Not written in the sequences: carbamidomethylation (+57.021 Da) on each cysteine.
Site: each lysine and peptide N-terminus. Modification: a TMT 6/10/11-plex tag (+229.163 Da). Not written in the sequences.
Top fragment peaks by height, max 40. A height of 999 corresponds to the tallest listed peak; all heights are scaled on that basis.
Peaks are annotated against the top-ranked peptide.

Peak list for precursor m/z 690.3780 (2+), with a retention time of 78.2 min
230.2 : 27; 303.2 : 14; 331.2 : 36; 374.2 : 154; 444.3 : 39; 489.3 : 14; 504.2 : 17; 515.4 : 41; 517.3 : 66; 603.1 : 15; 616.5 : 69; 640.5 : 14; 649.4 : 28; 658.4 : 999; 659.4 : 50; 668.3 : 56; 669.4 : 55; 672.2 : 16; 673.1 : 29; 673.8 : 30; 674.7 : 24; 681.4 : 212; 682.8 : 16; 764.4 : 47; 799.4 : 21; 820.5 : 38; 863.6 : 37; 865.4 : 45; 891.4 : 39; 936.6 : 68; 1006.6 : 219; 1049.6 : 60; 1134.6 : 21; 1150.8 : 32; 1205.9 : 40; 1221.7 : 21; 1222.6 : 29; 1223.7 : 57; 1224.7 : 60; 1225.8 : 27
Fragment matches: 303.2 a1+, 331.2 b1+, 374.2 y3+, 444.3 b2+, 489.3 y4+, 515.4 b3+, 616.5 b4+, 681.4 parent-H2O++, 764.4 y7+, 820.5 b6+, 863.6 a7+, 865.4 y8+, 891.4 b7+, 936.6 y9+, 1006.6 b8+, 1049.6 y10+, 1134.6 b9+, 1205.9 b10+
Putative IDs: {"TLATGFADQAR": "firm"}
Theoretical neutral mass: 1378.7408 Da
Backbone bonds with an ion: 9 of 10
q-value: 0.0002
Protein's organism: Paratrimastix pyriformis
Neutral mass: 1378.741 Da
Stretches of unproven order: G5-F6

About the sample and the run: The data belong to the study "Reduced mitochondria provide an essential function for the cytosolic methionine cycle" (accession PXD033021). Biological source: Paratrimastix pyriformis. Sample details: material: cells; tmt channels: differential centrifugation subcellular fractions (LOPIT). Peptides were generated by digestion with trypsin. Acquired on Orbitrap Fusion with CID. Fragment tolerance: 0.5 m/z.